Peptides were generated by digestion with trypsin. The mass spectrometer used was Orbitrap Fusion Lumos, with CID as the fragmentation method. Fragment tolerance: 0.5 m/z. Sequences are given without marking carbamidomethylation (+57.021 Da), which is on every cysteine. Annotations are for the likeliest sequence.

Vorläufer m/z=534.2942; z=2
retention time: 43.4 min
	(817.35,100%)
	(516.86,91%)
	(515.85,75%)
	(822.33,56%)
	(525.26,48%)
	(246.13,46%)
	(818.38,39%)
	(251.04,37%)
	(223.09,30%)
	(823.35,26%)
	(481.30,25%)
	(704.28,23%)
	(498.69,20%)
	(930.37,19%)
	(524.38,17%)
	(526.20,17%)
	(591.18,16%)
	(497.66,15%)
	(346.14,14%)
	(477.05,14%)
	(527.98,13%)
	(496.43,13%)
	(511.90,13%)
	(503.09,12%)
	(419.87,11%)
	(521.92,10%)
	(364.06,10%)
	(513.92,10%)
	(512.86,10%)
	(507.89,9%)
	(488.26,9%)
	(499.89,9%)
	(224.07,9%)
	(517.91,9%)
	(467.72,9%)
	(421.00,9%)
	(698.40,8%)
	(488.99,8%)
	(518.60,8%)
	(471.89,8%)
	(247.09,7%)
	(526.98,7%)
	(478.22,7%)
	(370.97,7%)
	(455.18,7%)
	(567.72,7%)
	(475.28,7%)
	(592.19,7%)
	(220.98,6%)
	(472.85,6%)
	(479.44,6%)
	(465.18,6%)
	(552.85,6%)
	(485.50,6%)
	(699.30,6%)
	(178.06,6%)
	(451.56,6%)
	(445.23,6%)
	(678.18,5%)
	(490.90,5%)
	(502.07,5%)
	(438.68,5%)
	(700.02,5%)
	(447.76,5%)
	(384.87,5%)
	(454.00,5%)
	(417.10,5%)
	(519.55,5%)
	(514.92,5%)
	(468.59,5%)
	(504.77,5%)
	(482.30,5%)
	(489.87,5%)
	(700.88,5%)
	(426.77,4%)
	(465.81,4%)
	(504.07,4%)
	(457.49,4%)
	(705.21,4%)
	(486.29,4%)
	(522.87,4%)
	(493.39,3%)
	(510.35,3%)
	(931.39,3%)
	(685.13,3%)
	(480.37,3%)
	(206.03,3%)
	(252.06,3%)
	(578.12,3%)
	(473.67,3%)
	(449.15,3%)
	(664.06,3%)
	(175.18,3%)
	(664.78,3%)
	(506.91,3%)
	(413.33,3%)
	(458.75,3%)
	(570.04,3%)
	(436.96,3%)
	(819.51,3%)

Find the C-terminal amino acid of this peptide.
Arginine (R).

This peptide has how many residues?
Length: 9 residues.

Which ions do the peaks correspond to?
y1 +R: 175.18
y2 +A: 246.13
y5 +TED: 591.18
y6 +L: 704.28
y7 +L: 817.35
y8 +I: 930.37
b2 +HI: 251.04
b3 +L: 364.06
b7: 822.33
b3-H2O: 346.14
a2: 223.09
p-H2O++: 525.26
y5 isotope: 592.19
y6 isotope: 705.21
y7 isotope: 818.38
b7 isotope: 823.35
y8 isotope: 931.39

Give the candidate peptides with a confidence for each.
HILLTEDAR
Estimated confidence: 0.99